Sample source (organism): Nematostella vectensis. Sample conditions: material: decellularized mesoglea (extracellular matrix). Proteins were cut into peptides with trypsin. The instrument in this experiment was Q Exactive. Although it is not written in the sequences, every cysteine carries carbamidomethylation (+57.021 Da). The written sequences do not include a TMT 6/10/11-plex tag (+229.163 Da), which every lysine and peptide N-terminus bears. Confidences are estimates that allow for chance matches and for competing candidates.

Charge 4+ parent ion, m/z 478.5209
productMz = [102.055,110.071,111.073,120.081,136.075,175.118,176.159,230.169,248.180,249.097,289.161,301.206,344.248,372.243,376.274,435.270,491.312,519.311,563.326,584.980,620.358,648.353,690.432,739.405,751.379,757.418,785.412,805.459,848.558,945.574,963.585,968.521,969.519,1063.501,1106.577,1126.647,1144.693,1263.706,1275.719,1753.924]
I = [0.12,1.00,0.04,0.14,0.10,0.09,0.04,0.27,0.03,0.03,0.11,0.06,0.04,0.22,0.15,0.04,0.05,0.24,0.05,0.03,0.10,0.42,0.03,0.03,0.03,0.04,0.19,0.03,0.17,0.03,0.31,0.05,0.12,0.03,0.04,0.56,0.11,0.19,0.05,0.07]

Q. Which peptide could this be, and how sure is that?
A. AAFEHYDKDK 99%

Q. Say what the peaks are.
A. 376.274 y1 | 848.558 y3 | 963.585 y4 | 1126.647 y5 | 1263.706 y6 | 301.206 b1 | 372.243 b2 | 519.311 b3 | 648.353 b4 | 785.412 b5 | 1063.501 b7 | 945.574 y4-H2O | 344.248 a2 | 620.358 a4 | 757.418 a5 | 751.379 int. YDKD | 102.055 imm. E | 110.071 imm. H | 120.081 imm. F | 136.075 imm. Y | 230.169 tag ion | 111.073 imm. H isotope

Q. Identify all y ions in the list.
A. y1, y3, y4, y5 and y6.

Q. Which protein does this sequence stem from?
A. EF-hand domain-containing protein (NEMVEDRAFT_v1g176125, A7T148), residues 322 to 331.

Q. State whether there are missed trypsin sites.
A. The sequence shows 1: after K8.